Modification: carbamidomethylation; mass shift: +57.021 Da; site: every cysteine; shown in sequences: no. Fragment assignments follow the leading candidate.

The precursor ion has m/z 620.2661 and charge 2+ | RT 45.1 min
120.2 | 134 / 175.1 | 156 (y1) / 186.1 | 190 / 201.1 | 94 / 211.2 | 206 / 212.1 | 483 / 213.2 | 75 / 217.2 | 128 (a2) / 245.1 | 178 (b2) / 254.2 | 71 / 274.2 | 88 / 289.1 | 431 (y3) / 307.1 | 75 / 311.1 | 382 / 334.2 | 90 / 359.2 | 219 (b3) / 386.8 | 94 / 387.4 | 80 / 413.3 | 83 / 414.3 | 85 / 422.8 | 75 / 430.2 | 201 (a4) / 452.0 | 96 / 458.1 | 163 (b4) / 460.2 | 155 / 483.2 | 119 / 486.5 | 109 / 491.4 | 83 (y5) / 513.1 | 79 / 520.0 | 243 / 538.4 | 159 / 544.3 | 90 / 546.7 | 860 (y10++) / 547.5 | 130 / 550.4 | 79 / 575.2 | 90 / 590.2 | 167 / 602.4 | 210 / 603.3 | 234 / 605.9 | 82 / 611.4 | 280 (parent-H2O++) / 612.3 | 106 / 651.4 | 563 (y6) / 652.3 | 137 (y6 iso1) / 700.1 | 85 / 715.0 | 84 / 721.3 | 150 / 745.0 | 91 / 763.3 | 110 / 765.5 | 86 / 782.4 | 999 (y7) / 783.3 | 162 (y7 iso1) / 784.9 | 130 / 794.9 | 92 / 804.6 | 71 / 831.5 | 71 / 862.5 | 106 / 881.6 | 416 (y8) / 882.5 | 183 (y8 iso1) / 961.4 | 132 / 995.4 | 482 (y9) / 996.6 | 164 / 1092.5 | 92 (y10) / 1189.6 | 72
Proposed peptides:
* FPNVMCSDGGR, 0.99
Theoretical neutral mass: 1238.5172 Da; Error: +0.3 ppm; Intensity explained: 49%; Bond coverage: 8 of 10; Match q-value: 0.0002; Protein's organism: Methylorubrum extorquens; Order taken from the database: S7-D8

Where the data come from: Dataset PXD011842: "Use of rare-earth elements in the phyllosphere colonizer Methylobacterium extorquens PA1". This one is from Methylorubrum extorquens PA1. Cleaved with trypsin. Note that the data were acquired on Orbitrap Fusion with HCD fragmentation. The fragment scans are low resolution (about ±0.5 m/z).